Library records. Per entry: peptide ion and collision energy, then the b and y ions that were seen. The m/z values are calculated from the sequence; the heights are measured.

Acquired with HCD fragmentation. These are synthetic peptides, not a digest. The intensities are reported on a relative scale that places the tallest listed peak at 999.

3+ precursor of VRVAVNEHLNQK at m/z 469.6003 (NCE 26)
147.113 <532> (y1), 275.171 <67> (y2), 320.182 <511> (y5^2+)
389.214 <440> (y3), 426.282 <386> (b4), 441.725 <229> (y7^2+)
453.251 <999> (b8^2+), 491.259 <52> (y8^2+), 502.298 <749> (y4)
509.793 <355> (b9^2+), 525.351 <421> (b5), 566.815 <816> (b10^2+)
576.312 <255> (y10^2+), 630.844 <817> (b11^2+), 768.436 <806> (b7)
882.443 <69> (y7), 905.495 <145> (b8)

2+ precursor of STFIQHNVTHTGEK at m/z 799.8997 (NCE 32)
147.113 <63> (y1), 189.087 <105> (b2), 333.177 <280> (y3)
336.155 <541> (b3), 434.225 <482> (y4), 449.239 <236> (b4)
511.754 <242> (y9^2+), 571.283 <318> (y5), 575.784 <101> (y10^2+)
583.291 <52> (b10^2+), 632.326 <387> (y11^2+), 672.331 <544> (y6)
705.860 <335> (y12^2+), 714.357 <179> (b6), 726.847 <325> (b13^2+)
756.384 <84> (y13^2+), 771.400 <428> (y7), 828.400 <160> (b7)
885.442 <576> (y8), 927.468 <193> (b8), 1022.501 <999> (y9)
1150.560 <359> (y10), 1263.644 <211> (y11)

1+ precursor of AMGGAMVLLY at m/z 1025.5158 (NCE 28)
182.081 <5> (y1), 203.085 <25> (b2), 260.106 <38> (b3)
295.165 <98> (y2), 317.128 <211> (b4), 388.165 <405> (b5)
408.249 <26> (y3), 507.318 <33> (y4), 519.205 <773> (b6)
618.274 <999> (b7), 731.358 <879> (b8), 844.442 <279> (b9)

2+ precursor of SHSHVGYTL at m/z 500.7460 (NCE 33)
132.102 <500> (y1), 225.098 <924> (b2), 233.150 <999> (y2)
274.632 <89> (b5^2+), 303.143 <670> (b6^2+), 312.130 <160> (b3)
384.675 <454> (b7^2+), 396.213 <25> (y3), 435.199 <227> (b8^2+)
449.189 <657> (b4), 457.230 <98> (y8^2+), 548.258 <535> (b5)
552.303 <22> (y5), 605.279 <921> (b6), 689.362 <25> (y6)
768.342 <571> (b7), 776.394 <140> (y7), 869.390 <85> (b8)
913.453 <12> (y8)

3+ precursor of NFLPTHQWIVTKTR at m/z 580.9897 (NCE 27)
175.119 <4> (y1), 262.119 <212> (b2), 276.167 <11> (y2)
302.692 <11> (y5^2+), 375.203 <181> (b3), 404.262 <13> (y3)
452.274 <4> (y7^2+), 505.309 <49> (y4), 512.754 <13> (b8^2+)
516.303 <4> (y8^2+), 569.296 <13> (b9^2+), 584.833 <64> (y9^2+)
604.378 <84> (y5), 618.830 <11> (b10^2+), 635.357 <38> (y10^2+)
683.883 <999> (y11^2+), 717.462 <35> (y6), 740.425 <471> (y12^2+)
813.959 <32> (y13^2+), 838.421 <4> (b7), 903.541 <41> (y7)
1024.500 <18> (b8), 1031.600 <27> (y8), 1137.584 <3> (b9)
1168.659 <4> (y9)